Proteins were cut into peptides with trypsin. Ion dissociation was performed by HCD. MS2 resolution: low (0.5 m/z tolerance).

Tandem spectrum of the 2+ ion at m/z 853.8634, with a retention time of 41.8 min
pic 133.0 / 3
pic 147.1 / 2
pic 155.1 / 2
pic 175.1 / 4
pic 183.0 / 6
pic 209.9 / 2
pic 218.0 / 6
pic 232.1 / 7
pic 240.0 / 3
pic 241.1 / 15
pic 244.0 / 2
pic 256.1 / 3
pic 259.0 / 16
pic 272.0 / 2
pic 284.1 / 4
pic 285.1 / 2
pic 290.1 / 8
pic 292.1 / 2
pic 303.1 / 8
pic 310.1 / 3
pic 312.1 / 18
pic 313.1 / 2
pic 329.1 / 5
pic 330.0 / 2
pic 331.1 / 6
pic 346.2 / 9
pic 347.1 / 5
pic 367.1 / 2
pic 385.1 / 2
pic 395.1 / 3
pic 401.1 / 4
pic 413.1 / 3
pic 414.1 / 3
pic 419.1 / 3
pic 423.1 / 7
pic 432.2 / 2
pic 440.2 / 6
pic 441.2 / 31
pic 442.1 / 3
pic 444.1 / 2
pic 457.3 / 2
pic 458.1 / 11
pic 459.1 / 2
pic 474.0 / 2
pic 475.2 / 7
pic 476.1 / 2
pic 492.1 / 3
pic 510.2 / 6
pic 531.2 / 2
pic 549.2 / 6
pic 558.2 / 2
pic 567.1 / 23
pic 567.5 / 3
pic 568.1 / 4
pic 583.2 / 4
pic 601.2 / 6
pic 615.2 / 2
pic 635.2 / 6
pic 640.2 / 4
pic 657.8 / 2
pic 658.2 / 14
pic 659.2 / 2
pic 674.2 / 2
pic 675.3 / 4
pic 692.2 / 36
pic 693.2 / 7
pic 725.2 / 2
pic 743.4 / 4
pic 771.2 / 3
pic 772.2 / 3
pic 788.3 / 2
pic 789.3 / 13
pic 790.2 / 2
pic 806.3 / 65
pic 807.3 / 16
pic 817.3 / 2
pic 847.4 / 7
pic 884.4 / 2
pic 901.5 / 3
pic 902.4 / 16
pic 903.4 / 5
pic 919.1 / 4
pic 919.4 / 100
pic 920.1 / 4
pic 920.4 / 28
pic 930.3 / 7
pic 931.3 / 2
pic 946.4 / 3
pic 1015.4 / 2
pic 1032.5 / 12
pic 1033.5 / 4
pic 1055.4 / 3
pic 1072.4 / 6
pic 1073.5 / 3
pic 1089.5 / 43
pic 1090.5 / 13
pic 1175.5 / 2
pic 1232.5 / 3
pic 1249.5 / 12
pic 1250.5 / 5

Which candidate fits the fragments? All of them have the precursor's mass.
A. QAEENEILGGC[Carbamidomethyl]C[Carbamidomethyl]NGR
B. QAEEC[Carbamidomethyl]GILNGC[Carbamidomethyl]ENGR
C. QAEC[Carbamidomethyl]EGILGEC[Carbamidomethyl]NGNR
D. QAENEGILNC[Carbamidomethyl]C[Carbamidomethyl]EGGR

Answer: B
Matches among the b and y ions: 8 for A, 20 for B, 11 for C and 5 for D.

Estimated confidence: 0.99
Fragment matches: 175.1 y1, 183.0 b2-NH3, 232.1 y2, 312.1 b3-NH3, 346.2 y3, 440.2 b4-H2O, 441.2 b4-NH3, 442.1 b4-NH3 M+1, 458.1 b4, 459.1 b4 M+1, 475.2 y4, 476.1 y4 M+1, 601.2 b5-NH3, 635.2 y5, 658.2 b6-NH3, 659.2 b6-NH3 M+1, 674.2 y6-H2O, 692.2 y6, 693.2 y6 M+1, 771.2 b7-NH3, 789.3 y7-NH3, 790.2 y7-NH3 M+1, 806.3 y7, 807.3 y7 M+1, 884.4 b8-NH3, 902.4 y8-NH3, 903.4 y8-NH3 M+1, 919.4 y8, 1032.5 y9, 1033.5 y9 M+1, 1055.4 b10-NH3, 1089.5 y10, 1090.5 y10 M+1, 1249.5 y11, 1250.5 y11 M+1